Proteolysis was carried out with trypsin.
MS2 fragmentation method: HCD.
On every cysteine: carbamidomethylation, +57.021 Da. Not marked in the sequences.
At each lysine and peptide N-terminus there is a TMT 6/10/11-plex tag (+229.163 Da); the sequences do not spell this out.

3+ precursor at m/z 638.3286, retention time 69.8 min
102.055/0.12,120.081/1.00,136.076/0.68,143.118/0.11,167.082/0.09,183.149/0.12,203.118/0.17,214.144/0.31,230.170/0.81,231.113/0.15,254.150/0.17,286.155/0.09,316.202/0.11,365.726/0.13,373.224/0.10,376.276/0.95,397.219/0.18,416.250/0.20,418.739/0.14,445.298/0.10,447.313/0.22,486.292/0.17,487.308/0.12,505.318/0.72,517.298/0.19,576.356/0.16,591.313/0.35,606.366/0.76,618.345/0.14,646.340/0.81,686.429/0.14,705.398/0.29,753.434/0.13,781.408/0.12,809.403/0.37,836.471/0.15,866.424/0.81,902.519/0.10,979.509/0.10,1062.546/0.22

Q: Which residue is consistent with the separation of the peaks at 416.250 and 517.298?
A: Subtraction gives 101.048, which matches the residue mass of threonine (T) (101.048).

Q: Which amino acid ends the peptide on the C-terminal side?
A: Lysine (K).

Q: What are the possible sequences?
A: WTEYGLT[Phospho]FTEK
Certainty: very strong, 99%

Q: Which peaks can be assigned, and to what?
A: 120.081 (imm. F), 376.276 (y1), 866.424 (b5), 230.170 (whole tag), 646.340 (b3), 606.366 (y3), 505.318 (y2), 136.076 (imm. Y), 809.403 (b4), 1062.546 (b7-H3PO4), 416.250 (b1), 517.298 (b2), 836.471 (y5-H3PO4), 418.739 (y5-H3PO4(2+)), 618.345 (a3), 753.434 (y4), 102.055 (imm. E), 781.408 (a4), 487.308 (y2-H2O), 979.509 (b6)

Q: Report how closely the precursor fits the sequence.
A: Computed m/z 638.3215, giving +11.2 ppm error.

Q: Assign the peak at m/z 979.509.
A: What appears at m/z 979.509 is b6, namely the first 6 residues (WTEYGL), charge 1+.

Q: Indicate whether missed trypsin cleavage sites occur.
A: The peptide contains none.

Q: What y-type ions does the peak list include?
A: y1, y2, y3 and y4.